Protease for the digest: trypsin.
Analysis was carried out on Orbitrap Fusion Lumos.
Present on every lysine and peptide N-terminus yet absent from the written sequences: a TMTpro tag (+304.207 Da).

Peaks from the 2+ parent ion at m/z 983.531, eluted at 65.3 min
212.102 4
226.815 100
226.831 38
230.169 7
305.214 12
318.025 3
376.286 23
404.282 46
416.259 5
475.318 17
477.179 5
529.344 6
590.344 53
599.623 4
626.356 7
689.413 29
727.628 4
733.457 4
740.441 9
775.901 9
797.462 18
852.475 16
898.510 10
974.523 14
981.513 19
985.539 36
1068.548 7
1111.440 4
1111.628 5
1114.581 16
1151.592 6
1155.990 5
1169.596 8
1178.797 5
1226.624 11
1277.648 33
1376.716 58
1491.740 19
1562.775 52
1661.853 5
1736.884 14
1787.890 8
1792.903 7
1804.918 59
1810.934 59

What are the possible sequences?
1. VADVYESTGPNIIQR (prob. 0.99)

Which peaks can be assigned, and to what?
y3 (416.259); y4 (529.344); y6 (740.441); y7 (797.462); y8 (898.510); y9 (985.539); y10 (1114.581); y11 (1277.648); y12 (1376.716); y13 (1491.740); y14 (1562.775); b1 (404.282); b2 (475.318); b3 (590.344); b4 (689.413); b5 (852.475); b6 (981.513); b7 (1068.548); b8 (1169.596); b9 (1226.624); y5-NH3 (626.356); b8-H2O (1151.592); a1 (376.286); p-H2O^2 (974.523); int. PN (212.102); cleaved tag (305.214)

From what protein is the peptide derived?
Cation efflux system protein, AcrB/AcrD/AcrF family protein (Bd2226, Q6ML00), residues 762 to 776.

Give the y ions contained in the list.
y3, y4, y6, y7, y8, y9, y10, y11, y12, y13 and y14.

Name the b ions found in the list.
b1, b2, b3, b4, b5, b6, b7, b8 and b9.